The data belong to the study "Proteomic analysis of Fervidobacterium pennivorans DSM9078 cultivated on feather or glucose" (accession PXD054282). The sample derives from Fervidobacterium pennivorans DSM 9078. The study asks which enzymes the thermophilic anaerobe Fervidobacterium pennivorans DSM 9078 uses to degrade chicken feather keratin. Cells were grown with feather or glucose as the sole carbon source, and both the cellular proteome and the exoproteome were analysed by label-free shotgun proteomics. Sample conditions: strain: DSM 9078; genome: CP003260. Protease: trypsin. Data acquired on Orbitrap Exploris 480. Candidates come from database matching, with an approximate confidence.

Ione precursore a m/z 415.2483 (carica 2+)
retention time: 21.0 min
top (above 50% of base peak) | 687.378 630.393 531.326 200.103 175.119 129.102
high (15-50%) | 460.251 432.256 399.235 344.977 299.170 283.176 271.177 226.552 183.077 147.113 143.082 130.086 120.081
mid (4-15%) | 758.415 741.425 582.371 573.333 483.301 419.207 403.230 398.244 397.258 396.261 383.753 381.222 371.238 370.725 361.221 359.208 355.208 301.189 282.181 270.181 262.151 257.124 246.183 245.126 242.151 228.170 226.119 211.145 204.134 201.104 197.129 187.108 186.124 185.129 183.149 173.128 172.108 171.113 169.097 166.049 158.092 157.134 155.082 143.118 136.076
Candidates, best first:
#1 AQVVAVSR (confident, 99%)
Modifications: none; Formula: C35H64N12O11; Theoretical neutral mass: 828.4818 Da; Mass error: +0.4 ppm; Intensity explained: 51%; Backbone bonds with an ion: 6 of 7; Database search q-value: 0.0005; Protein match: Type I restriction enzyme endonuclease subunit (Ferpe_0555, H9UAZ7); Residues: 563-570; Taxon: Fervidobacterium pennivorans; Residues the ladder does not order: A1-Q2
Interpreted peaks: int VA-CO 143.118, y1-NH3 158.092, int VS-H2O 169.097, int VA 171.113, a2 172.108, y1 175.119, b2-NH3 183.077, int VS 187.108, b2 200.103, b2 isotope 201.104, y2-NH3 245.126, y2 262.151, int VVA 270.181, a3 271.177, b3 299.170, y3 361.221, y7-H2O(2+) 370.725, b4 398.244, y4 432.256, y5 531.326, y6 630.393, y7-NH3 741.425